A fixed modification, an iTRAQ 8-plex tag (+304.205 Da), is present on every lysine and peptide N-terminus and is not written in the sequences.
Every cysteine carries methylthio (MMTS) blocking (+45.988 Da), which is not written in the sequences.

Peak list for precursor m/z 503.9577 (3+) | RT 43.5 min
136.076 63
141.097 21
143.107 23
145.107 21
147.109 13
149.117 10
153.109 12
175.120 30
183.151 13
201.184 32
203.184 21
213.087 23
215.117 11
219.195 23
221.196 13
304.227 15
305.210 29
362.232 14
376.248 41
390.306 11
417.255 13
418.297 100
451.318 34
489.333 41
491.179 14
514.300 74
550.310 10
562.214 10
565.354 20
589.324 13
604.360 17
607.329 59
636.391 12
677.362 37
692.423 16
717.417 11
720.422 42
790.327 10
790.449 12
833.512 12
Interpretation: ASSGLLYPLER (confidence 99%)
Molecular formula: C61[13C]7H112N17[15N]O20; Mass error: +0.5 ppm; Source protein: FACT complex subunit SSRP1 (SSRP1, Q08945); Residues: 347-357; Taxon: Homo sapiens
Fragment assignments: 136.076 [Imm-Y], 175.120 [y1], 376.248 [b1], 514.300 [y4], 550.310 [b3], 589.324 [b4-H2O], 607.329 [b4], 677.362 [y5], 692.423 [a5], 720.422 [b5], 790.449 [y6], 833.512 [b6]

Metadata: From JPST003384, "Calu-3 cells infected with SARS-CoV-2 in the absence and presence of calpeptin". The sample originates from Homo sapiens. Recorded for this sample: strain: Calu-3; material: cells. The sample was digested using trypsin. Instrument used: TripleTOF 5600.